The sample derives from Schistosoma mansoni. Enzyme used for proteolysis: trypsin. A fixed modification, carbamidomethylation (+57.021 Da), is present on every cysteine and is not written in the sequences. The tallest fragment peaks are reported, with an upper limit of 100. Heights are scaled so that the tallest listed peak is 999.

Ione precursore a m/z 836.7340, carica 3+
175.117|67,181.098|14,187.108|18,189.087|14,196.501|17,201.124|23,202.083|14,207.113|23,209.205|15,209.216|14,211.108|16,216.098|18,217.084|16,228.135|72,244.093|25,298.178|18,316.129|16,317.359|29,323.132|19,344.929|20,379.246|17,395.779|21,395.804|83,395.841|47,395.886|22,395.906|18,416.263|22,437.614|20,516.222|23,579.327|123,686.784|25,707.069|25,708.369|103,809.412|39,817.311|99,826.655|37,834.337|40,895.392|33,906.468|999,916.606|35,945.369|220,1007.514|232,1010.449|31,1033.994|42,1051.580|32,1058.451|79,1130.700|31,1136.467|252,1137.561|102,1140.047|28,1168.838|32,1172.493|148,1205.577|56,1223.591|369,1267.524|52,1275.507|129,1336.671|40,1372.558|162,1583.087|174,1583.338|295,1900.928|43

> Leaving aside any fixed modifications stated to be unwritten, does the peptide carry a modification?
No modification to report.

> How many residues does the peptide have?
It contains 21 residues.

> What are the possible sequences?
  YDQHSADQLNLSETPTEYLQR (prob. 0.90)

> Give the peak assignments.
y7: 906.468
y10: 1223.591
y8: 1007.514
b8: 945.369
b10: 1172.493
y4: 579.327
y5: 708.369
b7: 817.311
b9: 1058.451
internal LN: 228.135
y1: 175.117
y10-18: 1205.577
y11: 1336.671
y6: 809.412
internal DQ: 244.093
internal LS: 201.124
y3: 416.263
internal DQ-28: 216.098
b5^2+: 316.129
internal SE: 217.084
internal SE-28: 189.087

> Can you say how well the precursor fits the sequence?
Calculated m/z 836.7261 implies an error of +9.4 ppm.

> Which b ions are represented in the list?
b5, b7, b8, b9 and b10.

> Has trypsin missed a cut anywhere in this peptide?
The peptide contains none.